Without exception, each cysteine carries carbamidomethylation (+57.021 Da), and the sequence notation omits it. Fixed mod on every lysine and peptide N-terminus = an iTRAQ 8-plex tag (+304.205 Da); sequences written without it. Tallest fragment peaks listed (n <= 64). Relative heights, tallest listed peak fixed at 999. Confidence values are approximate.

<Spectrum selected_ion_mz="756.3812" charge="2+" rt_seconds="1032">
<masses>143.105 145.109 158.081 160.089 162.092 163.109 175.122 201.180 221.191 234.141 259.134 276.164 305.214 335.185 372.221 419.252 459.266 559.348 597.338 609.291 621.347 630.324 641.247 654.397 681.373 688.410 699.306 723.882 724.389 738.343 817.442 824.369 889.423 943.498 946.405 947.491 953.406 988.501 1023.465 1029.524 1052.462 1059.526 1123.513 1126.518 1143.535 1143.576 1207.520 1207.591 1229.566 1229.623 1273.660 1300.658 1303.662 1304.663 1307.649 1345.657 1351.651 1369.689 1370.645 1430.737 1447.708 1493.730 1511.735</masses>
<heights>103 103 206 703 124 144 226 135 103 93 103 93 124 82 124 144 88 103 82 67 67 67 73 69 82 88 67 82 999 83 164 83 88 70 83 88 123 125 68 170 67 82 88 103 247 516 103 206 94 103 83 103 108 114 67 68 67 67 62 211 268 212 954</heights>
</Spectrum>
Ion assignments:
y1 +R	175.12
y2 +T	276.16
y5 +VAI	559.35
y6 +E	688.41
y7 +E	817.44
b1 +N	419.25
b4 +M(ox)EE	824.37
b5 +E	953.41
b6 +V	1052.46
b7 +A	1123.51
y2-NH3	259.13
y3-NH3	372.22
Possible peptides:
  NM(ox)EEEVAITR	fairly confident
Precursor mass error: -8.3 ppm
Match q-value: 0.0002
Protein's organism: Mus musculus
Precursor neutral mass: 1510.748 Da

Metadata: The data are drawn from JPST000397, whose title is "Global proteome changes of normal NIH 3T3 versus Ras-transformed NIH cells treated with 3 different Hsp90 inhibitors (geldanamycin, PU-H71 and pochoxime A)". The sample material stems from Mus musculus. Recorded for this sample: material: cultured fibroblast cells; time: 24 h treatment; medium: DMEM with 10% fetal bovine serum; mixed in run: normal NIH-3T3 and Ras-transformed NIH-3T3 cells treated with vehicle (DMSO), geldanamycin, PU-H71 or pochoxime A. The peptides come from proteins digested with trypsin. MS instrument: TripleTOF 5600.